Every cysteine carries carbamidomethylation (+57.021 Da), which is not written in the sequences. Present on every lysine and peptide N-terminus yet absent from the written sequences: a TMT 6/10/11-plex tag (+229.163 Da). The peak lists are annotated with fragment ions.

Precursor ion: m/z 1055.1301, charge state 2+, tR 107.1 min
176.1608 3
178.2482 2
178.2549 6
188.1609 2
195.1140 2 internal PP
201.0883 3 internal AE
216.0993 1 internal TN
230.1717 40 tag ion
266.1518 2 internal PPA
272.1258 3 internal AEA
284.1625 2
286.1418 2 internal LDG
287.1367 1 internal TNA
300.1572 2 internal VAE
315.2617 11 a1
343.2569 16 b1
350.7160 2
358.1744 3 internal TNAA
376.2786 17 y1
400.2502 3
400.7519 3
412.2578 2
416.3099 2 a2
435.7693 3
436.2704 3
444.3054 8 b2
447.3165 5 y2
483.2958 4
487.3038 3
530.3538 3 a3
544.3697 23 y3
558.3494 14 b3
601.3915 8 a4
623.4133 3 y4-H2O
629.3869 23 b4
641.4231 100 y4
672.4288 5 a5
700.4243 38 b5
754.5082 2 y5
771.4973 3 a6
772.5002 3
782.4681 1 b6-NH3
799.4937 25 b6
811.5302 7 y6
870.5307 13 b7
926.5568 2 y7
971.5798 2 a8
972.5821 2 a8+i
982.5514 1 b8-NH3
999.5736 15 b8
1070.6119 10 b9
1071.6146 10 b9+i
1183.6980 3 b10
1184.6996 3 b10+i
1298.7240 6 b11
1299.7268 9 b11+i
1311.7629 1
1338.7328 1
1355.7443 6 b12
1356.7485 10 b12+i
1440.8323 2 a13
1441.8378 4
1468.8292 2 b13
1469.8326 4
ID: ITNAAVAEALDGLPPAK, probability 0.99
Modifications: only the fixed ones | Formula: C89[13C]8H163N21[15N]2O28 | Calculated monoisotopic mass: 2108.2247 Da | Error: +9.9 ppm | Intensity explained: 90% | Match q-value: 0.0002 | From protein: FeS cluster assembly scaffold protein NifU (Dhaf_3580, B8FQR0) | Protein's organism: Desulfitobacterium hafniense | Residues whose order the peaks leave open: none

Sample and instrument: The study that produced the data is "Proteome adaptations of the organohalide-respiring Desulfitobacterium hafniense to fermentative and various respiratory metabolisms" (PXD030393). The origin of the sample is Desulfitobacterium hafniense DCB-2. Sample details: strain: DCB-2; material: cells; extract: OFF-Gel peptide fraction; fraction: 02. Enzyme used for proteolysis: trypsin. Acquisition details: instrument Orbitrap Fusion Lumos, fragmentation HCD.